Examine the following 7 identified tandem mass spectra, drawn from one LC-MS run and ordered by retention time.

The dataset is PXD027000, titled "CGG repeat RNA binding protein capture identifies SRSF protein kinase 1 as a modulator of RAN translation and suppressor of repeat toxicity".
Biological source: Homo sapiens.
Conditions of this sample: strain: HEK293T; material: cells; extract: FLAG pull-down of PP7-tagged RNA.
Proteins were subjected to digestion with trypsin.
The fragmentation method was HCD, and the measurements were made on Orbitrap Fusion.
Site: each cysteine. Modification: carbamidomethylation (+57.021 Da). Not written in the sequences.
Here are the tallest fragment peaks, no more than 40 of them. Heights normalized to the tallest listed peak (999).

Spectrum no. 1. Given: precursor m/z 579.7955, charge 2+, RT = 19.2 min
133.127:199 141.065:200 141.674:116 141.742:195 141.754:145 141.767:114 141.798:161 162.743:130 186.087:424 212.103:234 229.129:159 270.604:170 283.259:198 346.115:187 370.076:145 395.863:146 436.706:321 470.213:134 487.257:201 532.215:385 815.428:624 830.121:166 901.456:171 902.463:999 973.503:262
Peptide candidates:
1) GGAASGSDSADK(+4.03)K(+4.03), 0.85
Annotation:
* 133.127 = y1-H2O+
* 186.087 = b3+
* 283.259 = y2+
* 487.257 = y10++
* 815.428 = y8+
* 902.463 = y9+
* 973.503 = y10+

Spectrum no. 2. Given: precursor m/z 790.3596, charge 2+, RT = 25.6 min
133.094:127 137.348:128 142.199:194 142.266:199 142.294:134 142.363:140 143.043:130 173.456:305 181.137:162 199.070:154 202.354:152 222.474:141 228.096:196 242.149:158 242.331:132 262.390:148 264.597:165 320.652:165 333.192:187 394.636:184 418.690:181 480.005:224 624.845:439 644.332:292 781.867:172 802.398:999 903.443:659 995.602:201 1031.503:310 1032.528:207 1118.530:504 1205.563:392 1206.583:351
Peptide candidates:
1) TGSESSQTGTSTTSSR(+6.02), 0.90
Annotation:
* 181.137 = y1+
* 228.096 = b3-H2O+
* 644.332 = y6+
* 802.398 = y8+
* 903.443 = y9+
* 1031.503 = y10+
* 1118.530 = y11+
* 1205.563 = y12+

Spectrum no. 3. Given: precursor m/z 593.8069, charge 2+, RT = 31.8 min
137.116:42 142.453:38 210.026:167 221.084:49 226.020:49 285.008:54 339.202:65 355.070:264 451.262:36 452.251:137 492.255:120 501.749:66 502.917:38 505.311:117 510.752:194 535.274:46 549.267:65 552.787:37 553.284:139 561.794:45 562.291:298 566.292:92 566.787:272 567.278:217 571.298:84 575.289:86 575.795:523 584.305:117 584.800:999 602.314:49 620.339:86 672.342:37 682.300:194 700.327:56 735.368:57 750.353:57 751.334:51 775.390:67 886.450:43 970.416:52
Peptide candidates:
1) R(+10.01)GLDDDR(+10.01)GPR(+10.01), 0.99
Annotation:
* 339.202 = y3+
* 452.251 = b4+
* 501.749 = b9++
* 505.311 = y4+
* 510.752 = y9++
* 549.267 = b5-H2O+
* 567.278 = b5+
* 584.800 = parent-H2O++
* 620.339 = y5+
* 682.300 = b6+
* 735.368 = y6+

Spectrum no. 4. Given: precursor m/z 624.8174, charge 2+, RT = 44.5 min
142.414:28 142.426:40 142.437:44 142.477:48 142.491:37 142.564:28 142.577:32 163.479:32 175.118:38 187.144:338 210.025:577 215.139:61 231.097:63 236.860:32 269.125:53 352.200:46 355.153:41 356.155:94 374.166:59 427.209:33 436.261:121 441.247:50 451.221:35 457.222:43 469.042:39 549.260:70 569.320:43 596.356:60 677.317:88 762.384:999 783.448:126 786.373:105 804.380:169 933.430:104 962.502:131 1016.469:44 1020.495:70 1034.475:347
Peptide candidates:
1) GTQSIPNDSPAR(+6.02), 0.85
Annotation:
* 269.125 = b3-H2O+
* 356.155 = b4-H2O+
* 374.166 = b4+
* 436.261 = y4+
* 762.384 = y7+
* 962.502 = y9+

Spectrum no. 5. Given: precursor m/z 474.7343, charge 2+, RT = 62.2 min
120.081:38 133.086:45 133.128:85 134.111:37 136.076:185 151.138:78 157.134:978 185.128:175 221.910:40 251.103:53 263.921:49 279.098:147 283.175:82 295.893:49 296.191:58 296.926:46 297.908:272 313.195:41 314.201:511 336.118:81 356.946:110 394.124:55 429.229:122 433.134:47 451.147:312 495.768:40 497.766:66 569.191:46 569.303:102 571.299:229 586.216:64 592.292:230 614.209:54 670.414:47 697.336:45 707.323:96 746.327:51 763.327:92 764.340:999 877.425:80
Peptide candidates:
1) ALGDYDYK(+4.03), 0.99
Annotation:
* 133.128 = y1-H2O+
* 134.111 = y1-NH3+
* 136.076 = imm(Y)
* 151.138 = y1+
* 157.134 = a2+
* 185.128 = b2+
* 251.103 = internal DY-CO
* 279.098 = internal DY
* 296.191 = y2-H2O+
* 314.201 = y2+
* 336.118 = internal GDY
* 394.124 = internal DYD
* 429.229 = y3+
* 451.147 = internal GDYD
* 592.292 = y4+
* 707.323 = y5+
* 746.327 = y6-H2O+
* 764.340 = y6+
* 877.425 = y7+

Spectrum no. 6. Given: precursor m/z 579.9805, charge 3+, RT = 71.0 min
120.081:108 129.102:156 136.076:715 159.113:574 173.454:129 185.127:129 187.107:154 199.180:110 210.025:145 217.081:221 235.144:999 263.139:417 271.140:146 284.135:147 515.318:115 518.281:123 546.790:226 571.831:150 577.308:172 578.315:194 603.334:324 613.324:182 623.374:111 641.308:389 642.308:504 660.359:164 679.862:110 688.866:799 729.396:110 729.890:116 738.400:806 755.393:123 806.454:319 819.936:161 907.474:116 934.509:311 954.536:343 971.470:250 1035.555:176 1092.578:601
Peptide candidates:
1) VYVGNLGTGAGK(+8.01)GELER(+10.01), 0.99
Annotation:
* 136.076 = imm(Y)
* 185.127 = y1+
* 235.144 = a2+
* 263.139 = b2+
* 271.140 = internal VGN
* 518.281 = y10++
* 546.790 = y11++
* 603.334 = y12++
* 613.324 = y5+
* 660.359 = y13++
* 679.862 = y14-H2O++
* 688.866 = y14++
* 729.396 = y15-H2O++
* 729.890 = y15-NH3++
* 738.400 = y15++
* 806.454 = y7+
* 819.936 = y16++
* 934.509 = y9+
* 1035.555 = y10+
* 1092.578 = y11+

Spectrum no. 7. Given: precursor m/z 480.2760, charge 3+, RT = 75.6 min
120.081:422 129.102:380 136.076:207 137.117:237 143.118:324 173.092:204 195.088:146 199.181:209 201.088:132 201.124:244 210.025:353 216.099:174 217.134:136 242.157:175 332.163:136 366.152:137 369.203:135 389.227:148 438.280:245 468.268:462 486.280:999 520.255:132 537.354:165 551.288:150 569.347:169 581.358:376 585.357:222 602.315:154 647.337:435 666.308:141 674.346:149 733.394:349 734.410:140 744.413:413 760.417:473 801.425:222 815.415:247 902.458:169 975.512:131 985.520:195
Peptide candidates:
1) SK(+8.01)ITVTSEVPFSK(+8.01), 0.98
Annotation:
* 120.081 = imm(F)
* 137.117 = y1-H2O+
* 242.157 = y2+
* 389.227 = y3+
* 438.280 = b4+
* 468.268 = y4-H2O+
* 486.280 = y4+
* 537.354 = b5+
* 585.357 = y5+
* 801.425 = y7+
* 902.458 = y8+